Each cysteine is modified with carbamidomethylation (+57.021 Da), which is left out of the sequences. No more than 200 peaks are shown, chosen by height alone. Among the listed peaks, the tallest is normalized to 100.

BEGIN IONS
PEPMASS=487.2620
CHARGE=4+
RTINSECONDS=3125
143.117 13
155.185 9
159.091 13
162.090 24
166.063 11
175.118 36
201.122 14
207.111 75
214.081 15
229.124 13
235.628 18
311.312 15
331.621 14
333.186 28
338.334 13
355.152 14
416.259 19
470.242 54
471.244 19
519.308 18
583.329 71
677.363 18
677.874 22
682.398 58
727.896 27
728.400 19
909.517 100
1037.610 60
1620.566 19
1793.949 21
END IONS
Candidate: FSSGITGCVKNLVLHSAR
Certainty: very high
PTMs: only the fixed ones | Molecular formula: C84H140N26O25S | Protein match: Basement membrane-specific heparan sulfate proteoglycan core protein (HSPG2, P98160) | Protein positions: 4348-4365 | Order not fixed by the main ion series: F1-I5, G7-V9, N11-L12, S16-A17
Fragment annotation: y1 (175.118) | a2 (207.111) | y2-NH3 (229.124) | y4^2 (235.628) | y3 (333.186) | y4 (470.242) | y4+i (471.244) | y9^2 (519.308) | y5 (583.329) | y12^2 (677.363) | y6 (682.398) | y13^2 (727.896) | y13^2+i (728.400) | y8 (909.517) | y9 (1037.610)

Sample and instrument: Species sampled: Homo sapiens. Proteins were cut into peptides with trypsin. Peptides were fragmented with HCD.